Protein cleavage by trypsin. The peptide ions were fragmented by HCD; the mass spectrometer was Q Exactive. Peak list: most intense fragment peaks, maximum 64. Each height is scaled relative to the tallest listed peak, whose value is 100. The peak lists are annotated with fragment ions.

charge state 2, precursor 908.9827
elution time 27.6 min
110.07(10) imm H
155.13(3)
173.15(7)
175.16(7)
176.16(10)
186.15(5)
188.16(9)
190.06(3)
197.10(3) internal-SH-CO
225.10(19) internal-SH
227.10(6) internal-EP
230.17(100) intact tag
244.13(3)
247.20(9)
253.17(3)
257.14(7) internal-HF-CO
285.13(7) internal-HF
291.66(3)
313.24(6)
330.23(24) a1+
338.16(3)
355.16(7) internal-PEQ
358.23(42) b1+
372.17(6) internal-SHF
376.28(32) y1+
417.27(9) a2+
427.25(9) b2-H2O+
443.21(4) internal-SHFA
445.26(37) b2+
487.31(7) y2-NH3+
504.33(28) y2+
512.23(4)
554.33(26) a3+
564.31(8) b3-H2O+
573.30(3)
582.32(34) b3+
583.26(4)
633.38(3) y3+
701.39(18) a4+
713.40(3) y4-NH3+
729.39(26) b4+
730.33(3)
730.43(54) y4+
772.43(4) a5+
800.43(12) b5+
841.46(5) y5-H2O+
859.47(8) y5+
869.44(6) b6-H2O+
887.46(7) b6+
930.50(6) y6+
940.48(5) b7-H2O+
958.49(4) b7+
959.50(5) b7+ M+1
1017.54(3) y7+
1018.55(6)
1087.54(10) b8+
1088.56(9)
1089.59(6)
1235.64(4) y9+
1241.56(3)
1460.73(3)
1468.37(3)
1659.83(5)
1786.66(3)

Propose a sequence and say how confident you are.
[+229.1629]-QSHFASAEPEQK[+229.1629] (99%)

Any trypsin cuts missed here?
None.

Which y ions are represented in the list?
y1, y2, y3, y4, y5, y6, y7 and y9.

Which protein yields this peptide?
Convicilin (CVCA, P13915, Pisum sativum), residues 541 to 552 (shared; other genes: 1).

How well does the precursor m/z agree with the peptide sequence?
The theoretical value, m/z 908.9833, yields a relative error of -0.7 ppm.